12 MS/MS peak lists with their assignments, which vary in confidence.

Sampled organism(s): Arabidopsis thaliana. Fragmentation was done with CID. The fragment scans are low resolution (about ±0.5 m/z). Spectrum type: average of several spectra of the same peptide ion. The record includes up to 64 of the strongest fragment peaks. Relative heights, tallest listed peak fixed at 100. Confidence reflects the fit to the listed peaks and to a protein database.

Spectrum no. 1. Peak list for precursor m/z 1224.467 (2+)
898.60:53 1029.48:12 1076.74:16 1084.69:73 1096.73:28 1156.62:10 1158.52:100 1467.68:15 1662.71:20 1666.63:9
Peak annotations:
- b7, 898.60
- b13, 1662.71
- b18(2+), 1084.69
- y11-H3PO4, 1156.62
- b9-H3PO4 or y18(2+), 1096.73
Likeliest peptide: K[+28.0313]VEEVK[+42.0106]DES[+79.9663]S[+79.9663]DDAGMM[+15.9949]GLFD (doubtful) or [+28.0313]-KVEEVK[+42.0106]DES[+79.9663]S[+79.9663]DDAGM[+15.9949]MGLFD (doubtful) or [+28.0313]-KVEEVK[+42.0106]DES[+79.9663]S[+79.9663]DDAGMM[+15.9949]GLFD (doubtful) or [+28.0313]-K[+42.0106]VEEVKDES[+79.9663]S[+79.9663]DDAGMM[+15.9949]GLFD (doubtful)
The fragments leave the site open.

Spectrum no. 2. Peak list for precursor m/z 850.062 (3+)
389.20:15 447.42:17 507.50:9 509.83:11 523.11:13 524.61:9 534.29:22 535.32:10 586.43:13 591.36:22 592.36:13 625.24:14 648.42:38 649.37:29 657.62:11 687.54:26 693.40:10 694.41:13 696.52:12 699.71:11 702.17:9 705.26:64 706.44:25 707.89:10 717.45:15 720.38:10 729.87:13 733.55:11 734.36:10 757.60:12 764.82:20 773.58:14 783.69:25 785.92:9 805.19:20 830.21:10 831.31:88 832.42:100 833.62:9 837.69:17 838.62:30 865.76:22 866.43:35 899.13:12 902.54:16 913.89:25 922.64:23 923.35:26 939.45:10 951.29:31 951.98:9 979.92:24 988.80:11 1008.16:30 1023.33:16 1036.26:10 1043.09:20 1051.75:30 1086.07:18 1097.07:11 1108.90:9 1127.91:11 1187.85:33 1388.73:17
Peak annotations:
- y4, 447.42
- y5 +S, 534.29
- y6 +G, 591.36
- y7 +G, 648.42
- y8 +G, 705.26
- y17(2+), 837.69
- b13(2+), 694.41
- b17(2+), 922.64
- b18(2+) +G, 951.29
- b20(2+) +GG, 1008.16
- b21(2+) +S, 1051.75
- b24(2+) +SNA, 1187.85
- b4-H3PO4, 389.20
- y5 isotope, 535.32
- y8 isotope, 706.44
Likeliest peptide: [+28.0313]-YGS[+79.9663]APGSFLNSVVDEVIGGGSSNAR (tentative) or [+28.0313]-Y[+79.9663]GSAPGSFLNSVVDEVIGGGSSNAR (doubtful) or [+28.0313]-YGSAPGS[+79.9663]FLNSVVDEVIGGGSSNAR (doubtful)
The fragments leave the site open.

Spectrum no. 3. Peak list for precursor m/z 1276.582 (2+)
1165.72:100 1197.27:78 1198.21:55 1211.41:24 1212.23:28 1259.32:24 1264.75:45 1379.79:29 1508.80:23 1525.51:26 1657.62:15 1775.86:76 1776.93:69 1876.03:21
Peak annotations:
- y10, 1165.72
- y11 +V, 1264.75
- y12 +D, 1379.79
- y13 +E, 1508.80
- b13-H3PO4, 1525.51
Likeliest peptide: [+28.0313]-NPIEVS[+79.9663]S[+79.9663]EEDVHVIDADNLIK[+28.0313] (fairly confident)
Explained intensity: 36%; Residues whose order the peaks leave open: N1-E8, H12-K21

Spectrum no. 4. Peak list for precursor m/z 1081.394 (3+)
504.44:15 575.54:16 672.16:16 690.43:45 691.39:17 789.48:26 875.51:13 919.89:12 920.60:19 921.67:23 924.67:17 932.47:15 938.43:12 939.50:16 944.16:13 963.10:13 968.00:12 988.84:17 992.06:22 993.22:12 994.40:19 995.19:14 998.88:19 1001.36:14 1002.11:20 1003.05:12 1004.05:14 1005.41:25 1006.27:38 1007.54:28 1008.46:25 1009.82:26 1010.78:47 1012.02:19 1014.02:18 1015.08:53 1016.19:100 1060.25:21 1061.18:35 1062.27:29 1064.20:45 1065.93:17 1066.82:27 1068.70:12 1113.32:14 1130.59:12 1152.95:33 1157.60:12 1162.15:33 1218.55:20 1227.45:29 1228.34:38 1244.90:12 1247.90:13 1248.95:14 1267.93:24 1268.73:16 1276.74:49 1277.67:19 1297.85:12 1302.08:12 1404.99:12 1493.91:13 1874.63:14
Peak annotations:
- y4, 504.44
- y5 +A, 575.54
- y6 +D, 690.43
- y7 +V, 789.48
- y8 +M, 920.60
- y16(2+), 921.67
- y21(2+), 1248.95
- b8, 875.51
- b10 +S[+79.9663]D, 1157.60
- b16, 1874.63
- b20(2+), 1162.15
- b21(2+) +M, 1227.45
- b22(2+) +V, 1276.74
- b17-H3PO4(2+), 939.50
- b20-H3PO4(2+), 1113.32
- b20-H2O(2+), 1152.95
- b21-H2O(2+), 1218.55
- b22-H3PO4(2+), 1228.34
- y6 isotope, 691.39
Likeliest peptide: [+28.0313]-VSN[+0.9840]GDDEES[+79.9663]DDEDDDQTTDMMVDASNQK[+28.0313] (tentative) or [+28.0313]-VS[+79.9663]N[+0.9840]GDDEESDDEDDDQTTDMMVDASNQK[+28.0313] (doubtful) or [+28.0313]-VSN[+0.9840]GDDEESDDEDDDQT[+79.9663]TDMMVDASNQK[+28.0313] (doubtful) or [+28.0313]-VSN[+0.9840]GDDEESDDEDDDQTT[+79.9663]DMMVDASNQK[+28.0313] (doubtful)
The fragments leave the site open.

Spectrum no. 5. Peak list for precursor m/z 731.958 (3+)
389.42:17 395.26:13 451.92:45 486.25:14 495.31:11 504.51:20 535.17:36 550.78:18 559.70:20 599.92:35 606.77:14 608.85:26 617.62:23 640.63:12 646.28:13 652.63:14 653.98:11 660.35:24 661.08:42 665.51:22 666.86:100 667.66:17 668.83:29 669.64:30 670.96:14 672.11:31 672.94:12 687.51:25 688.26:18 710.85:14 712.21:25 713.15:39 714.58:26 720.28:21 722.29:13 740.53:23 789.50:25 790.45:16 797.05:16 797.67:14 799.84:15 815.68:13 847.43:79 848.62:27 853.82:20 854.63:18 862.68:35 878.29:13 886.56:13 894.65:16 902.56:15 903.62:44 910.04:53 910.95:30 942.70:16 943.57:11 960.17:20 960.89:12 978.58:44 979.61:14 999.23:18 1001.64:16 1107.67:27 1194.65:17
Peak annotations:
- y3 +LTR, 389.42
- y4 +D, 504.51
- y5 +L, 617.62
- y7 +DD, 847.43
- y8 +M, 978.58
- y9 +E, 1107.67
- y10 +S, 1194.65
- y14(2+), 886.56
- b6, 720.28
- b10(2+), 608.85
- b15(2+), 903.62
- b16(2+) +L, 960.17
- b8-H3PO4, 902.56
- b8-H3PO4(2+), 451.92
- b9-H3PO4(2+), 495.31
- b10-H2O(2+), 599.92
- b11-H2O(2+), 665.51
- b13-H3PO4(2+), 740.53
- b14-H3PO4(2+), 797.05
- b17-H2O(2+), 1001.64
- b7-H3PO4(2+) or a4, 395.26
- b13(2+) or b7-H3PO4, 789.50
- y7 isotope, 848.62
- y8 isotope, 979.61
Likeliest peptide: [+28.0313]-AVGS[+79.9663]HC[+57.0215]S[+79.9663]LSEMDDLDLTR (fairly confident)
Explained intensity: 40%; Residues whose order the peaks leave open: A1-S4, H5-C6, S7-L8, T17-R18

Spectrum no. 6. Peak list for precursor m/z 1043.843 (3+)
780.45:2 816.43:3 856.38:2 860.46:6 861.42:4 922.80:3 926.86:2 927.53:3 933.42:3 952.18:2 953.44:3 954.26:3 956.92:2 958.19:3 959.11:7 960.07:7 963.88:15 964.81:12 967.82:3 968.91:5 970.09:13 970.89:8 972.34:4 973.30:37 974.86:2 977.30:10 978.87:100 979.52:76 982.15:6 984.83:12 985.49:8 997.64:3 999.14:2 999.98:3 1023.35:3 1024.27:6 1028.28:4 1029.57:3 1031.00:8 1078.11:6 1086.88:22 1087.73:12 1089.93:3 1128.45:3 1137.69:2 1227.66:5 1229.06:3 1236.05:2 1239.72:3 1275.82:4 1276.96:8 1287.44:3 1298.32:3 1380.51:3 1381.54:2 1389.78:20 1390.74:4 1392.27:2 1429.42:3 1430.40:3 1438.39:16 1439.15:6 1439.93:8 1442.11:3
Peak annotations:
- b26-H3PO4(2+), 1429.42
Likeliest peptide: [+28.0313]-K[+28.0313]RS[+79.9663]APTTPINQNAAAAFAAVS[+79.9663]EEERQK[+28.0313] (doubtful) or [+28.0313]-K[+28.0313]RSAPTT[+79.9663]PINQNAAAAFAAVS[+79.9663]EEERQK[+28.0313] (doubtful) or [+28.0313]-K[+28.0313]RS[+79.9663]APTT[+79.9663]PINQNAAAAFAAVSEEERQK[+28.0313] (doubtful) or [+28.0313]-K[+28.0313]RSAPT[+79.9663]TPINQNAAAAFAAVS[+79.9663]EEERQK[+28.0313] (doubtful)
The fragments leave the site open.

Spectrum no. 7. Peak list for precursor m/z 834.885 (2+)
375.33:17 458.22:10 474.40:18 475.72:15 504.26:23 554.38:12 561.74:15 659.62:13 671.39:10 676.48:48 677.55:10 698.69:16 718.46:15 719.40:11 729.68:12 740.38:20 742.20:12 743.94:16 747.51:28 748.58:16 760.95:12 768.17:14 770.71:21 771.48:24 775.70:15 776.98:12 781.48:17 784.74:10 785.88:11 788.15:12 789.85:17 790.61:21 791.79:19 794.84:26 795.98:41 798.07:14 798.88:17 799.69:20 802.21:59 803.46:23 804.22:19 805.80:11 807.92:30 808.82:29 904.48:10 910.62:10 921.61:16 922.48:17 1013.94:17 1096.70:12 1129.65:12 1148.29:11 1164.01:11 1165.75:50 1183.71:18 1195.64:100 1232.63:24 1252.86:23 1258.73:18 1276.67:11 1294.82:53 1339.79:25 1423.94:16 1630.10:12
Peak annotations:
- y3 +ENL, 375.33
- y4 +V, 474.40
- y7 +SSV, 747.51
- y9 +SS, 921.61
- y11 +PM[+15.9949], 1165.75
- y12 +S, 1252.86
- y13 +S, 1339.79
- b5, 504.26
- b9, 922.48
- b11 +SS, 1096.70
- b12 +V, 1195.64
- b13 +V, 1294.82
- b13-H2O, 1276.67
- b9-H2O or y9-NH3, 904.48
Likeliest peptide: VETSSPM[+15.9949]SSSSVVENL (confident)
Explained intensity: 31%; Residues whose order the peaks leave open: V1-T3, P6-M7, E14-L16

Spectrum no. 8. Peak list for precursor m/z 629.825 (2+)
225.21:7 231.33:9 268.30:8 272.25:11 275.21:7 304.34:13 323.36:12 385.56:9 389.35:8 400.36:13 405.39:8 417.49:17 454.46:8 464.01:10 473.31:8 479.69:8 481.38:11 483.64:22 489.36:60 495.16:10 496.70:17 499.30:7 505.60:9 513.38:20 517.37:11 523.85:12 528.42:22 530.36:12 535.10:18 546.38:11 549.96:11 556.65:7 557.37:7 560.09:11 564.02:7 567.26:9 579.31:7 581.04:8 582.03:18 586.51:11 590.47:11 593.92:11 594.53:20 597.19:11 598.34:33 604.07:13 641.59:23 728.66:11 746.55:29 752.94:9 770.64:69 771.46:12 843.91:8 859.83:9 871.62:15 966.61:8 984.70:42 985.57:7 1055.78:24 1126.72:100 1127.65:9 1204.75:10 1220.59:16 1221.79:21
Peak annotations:
- y3 +AAN, 275.21
- y5 +TI, 489.36
- y7 +QQ[+0.9840], 746.55
- b3 +VNW, 400.36
- b4 +I, 513.38
- b5 +Q, 641.59
- b6 +Q[+0.9840], 770.64
- b7 +T, 871.62
- b8 +I, 984.70
- b9 +A, 1055.78
- b10 +A, 1126.72
- b8-H2O, 966.61
- b6 isotope, 771.46
- b8 isotope, 985.57
- b10 isotope, 1127.65
Likeliest peptide: VNWIQQ[+0.9840]TIAAN (fairly confident) or VNWIQ[+0.9840]QTIAAN (doubtful)
The fragments leave the site open.
Explained intensity: 43%; Residues whose order the peaks leave open: V1-W3

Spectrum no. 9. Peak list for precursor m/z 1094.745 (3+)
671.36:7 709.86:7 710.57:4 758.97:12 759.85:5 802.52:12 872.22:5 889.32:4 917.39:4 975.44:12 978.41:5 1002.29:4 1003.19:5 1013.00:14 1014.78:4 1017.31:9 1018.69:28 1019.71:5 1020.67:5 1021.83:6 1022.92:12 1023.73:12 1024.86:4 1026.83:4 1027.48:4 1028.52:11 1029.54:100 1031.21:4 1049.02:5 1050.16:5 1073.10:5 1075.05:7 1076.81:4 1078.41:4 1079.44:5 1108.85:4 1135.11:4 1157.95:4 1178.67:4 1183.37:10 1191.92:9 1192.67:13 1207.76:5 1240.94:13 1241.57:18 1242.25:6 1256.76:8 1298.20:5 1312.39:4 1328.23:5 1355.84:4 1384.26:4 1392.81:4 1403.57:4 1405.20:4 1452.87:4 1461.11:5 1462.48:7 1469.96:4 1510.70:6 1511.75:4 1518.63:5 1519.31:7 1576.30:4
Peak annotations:
- y7, 802.52
- y8 +D, 917.39
- b19(2+), 1183.37
- b24(3+), 975.44
- b25(2+) +L, 1518.63
- b26(2+) +D, 1576.30
- y9-H2O, 1028.52
- y9-NH3, 1029.54
- b8-NH3, 1027.48
- b20-H3PO4(2+), 1191.92
- b22-H3PO4(2+), 1298.20
- b23-H3PO4(2+), 1355.84
- y17(2+) or b26-H3PO4(3+), 1018.69
- b20(2+) or b21-H3PO4(2+), 1240.94
Likeliest peptide: [+28.0313]-GGEIIY[+79.9663]FRDSDDEHPDS[+79.9663]DEDPDDDLDI (leaning) or [+28.0313]-GGEIIYFRDS[+79.9663]DDEHPDS[+79.9663]DEDPDDDLDI (doubtful) or [+28.0313]-GGEIIY[+79.9663]FRDS[+79.9663]DDEHPDSDEDPDDDLDI (doubtful)
The fragments leave the site open.

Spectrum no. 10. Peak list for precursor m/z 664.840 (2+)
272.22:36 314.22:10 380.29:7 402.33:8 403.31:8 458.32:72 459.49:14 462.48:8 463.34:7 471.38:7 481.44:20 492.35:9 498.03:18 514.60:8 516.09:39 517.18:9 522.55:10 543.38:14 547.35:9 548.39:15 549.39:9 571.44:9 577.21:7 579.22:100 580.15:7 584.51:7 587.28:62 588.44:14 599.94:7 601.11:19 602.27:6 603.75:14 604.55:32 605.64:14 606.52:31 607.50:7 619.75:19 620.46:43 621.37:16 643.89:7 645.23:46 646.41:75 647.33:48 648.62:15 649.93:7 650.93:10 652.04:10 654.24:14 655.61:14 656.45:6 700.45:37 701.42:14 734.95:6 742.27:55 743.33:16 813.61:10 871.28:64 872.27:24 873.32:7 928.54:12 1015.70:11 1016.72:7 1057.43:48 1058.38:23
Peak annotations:
- y2 +PK[+28.0313], 272.22
- y3 +W, 458.32
- y4 +E, 587.28
- y5 +L, 700.45
- y6 +L, 813.61
- y7 +D, 928.54
- y8 +S, 1015.70
- b3 +[+42.0106]-AEA, 314.22
- b5 +SD, 516.09
- b7 +LL, 742.27
- b8 +E, 871.28
- b9 +W, 1057.43
- b5-H2O, 498.03
- precursor-H2O(2+), 655.61
- y3 isotope, 459.49
- b5 isotope, 517.18
- y4 isotope, 588.44
- y5 isotope, 701.42
- b7 isotope, 743.33
- b8 isotope, 872.27
- y8 isotope, 1016.72
- b9 isotope, 1058.38
Likeliest peptide: [+42.0106]-AEASDLLEWPK[+28.0313] (confident)
Explained intensity: 45%; Residues whose order the peaks leave open: A1-A3, P10-K11

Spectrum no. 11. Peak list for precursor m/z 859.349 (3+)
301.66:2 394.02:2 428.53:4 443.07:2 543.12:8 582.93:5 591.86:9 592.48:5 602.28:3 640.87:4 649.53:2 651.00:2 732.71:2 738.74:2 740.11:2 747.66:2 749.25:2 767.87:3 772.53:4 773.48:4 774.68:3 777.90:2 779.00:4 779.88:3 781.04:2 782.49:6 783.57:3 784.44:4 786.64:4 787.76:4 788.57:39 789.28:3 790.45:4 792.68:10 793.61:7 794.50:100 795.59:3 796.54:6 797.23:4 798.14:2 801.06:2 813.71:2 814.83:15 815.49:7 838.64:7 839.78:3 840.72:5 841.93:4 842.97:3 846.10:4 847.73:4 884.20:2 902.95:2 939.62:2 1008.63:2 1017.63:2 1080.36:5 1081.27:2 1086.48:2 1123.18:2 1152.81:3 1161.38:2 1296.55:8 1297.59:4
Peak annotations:
- y6, 797.23
- y7 +S, 884.20
- y11(2+), 640.87
- y21(3+), 788.57
- b6, 602.28
- b10, 1080.36
- b12 +TD, 1296.55
- b10 isotope, 1081.27
Likeliest peptide: [+28.0313]-QGTASETDYVTDGGS[+79.9663]DSDSS[+79.9663]PK[+28.0313]K[+28.0313] (tentative) or [+28.0313]-QGTASETDYVTDGGS[+79.9663]DSDS[+79.9663]SPK[+28.0313]K[+28.0313] (doubtful)
The fragments leave the site open.

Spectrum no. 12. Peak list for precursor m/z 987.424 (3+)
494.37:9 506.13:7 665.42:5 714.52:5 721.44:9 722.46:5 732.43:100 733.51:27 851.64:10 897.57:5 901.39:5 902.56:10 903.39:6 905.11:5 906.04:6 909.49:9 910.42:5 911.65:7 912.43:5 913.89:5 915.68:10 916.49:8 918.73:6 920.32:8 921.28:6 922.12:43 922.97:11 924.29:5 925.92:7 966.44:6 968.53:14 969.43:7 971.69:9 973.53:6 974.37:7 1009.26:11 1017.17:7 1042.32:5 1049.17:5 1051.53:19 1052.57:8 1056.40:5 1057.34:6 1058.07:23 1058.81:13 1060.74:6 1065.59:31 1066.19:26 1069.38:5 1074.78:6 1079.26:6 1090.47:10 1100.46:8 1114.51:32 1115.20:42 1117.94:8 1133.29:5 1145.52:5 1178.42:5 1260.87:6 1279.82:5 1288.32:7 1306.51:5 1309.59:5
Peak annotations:
- y6, 732.43
- y8 +GL, 902.56
- b6, 665.42
- b8 +DA, 851.64
- b10 +AE, 1051.53
- b19(2+), 1058.81
- b20(2+) +L, 1115.20
- y10-H3PO4, 1100.46
- b20-H3PO4(2+), 1066.19
- b21-H3PO4(2+), 1114.51
- y6 isotope, 733.51
- y8 isotope, 903.39
- b10 isotope, 1052.57
Likeliest peptide: [+28.0313]-SLLPLLDAAENES[+79.9663]EDGS[+79.9663]Q[+0.9840]GLPESDEK[+28.0313] (leaning) or [+28.0313]-SLLPLLDAAEN[+0.9840]ES[+79.9663]EDGS[+79.9663]QGLPESDEK[+28.0313] (doubtful)
The fragments leave the site open.